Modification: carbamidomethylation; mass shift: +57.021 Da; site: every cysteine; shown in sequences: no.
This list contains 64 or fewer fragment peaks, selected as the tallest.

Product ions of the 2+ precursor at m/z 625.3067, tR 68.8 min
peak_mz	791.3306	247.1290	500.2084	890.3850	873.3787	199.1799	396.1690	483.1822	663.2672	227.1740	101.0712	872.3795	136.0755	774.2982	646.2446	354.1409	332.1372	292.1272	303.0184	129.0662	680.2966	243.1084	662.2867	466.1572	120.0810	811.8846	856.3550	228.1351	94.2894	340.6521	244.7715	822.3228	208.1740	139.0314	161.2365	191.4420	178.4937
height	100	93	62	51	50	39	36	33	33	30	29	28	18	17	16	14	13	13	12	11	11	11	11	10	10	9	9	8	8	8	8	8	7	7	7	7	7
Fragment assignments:
101.0712 a1
136.0755 Imm-Y
199.1799 internal LL-CO
227.1740 internal LL
228.1351 internal QV
243.1084 b2
247.1290 y2
292.1272 internal YQ
354.1409 b3-NH3
483.1822 b4-NH3
500.2084 b4
646.2446 b5-NH3
663.2672 b5
774.2982 b6-NH3
791.3306 b6
872.3795 b7-H2O
873.3787 b7-NH3
Top hit: QNQEYQVLLD
ID confidence: 99%
Modifications: none | Chemical formula: C54H84N14O20 | Theoretical neutral mass: 1248.5986 Da | Error: +0.2 ppm | Bond coverage: 5 of 9 | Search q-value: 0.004 | Cleavage: one end was not made by the enzyme

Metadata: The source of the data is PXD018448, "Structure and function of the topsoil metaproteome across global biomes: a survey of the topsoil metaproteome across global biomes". One composite topsoil sample per location was analysed. Experimental condition: organism: soil microbial community; material: topsoil (0-10 cm, composite); extract: SDS boiling extraction, in-gel tryptic digest. Digest: trypsin. Peptides were fragmented with HCD and the spectra were recorded on Q Exactive.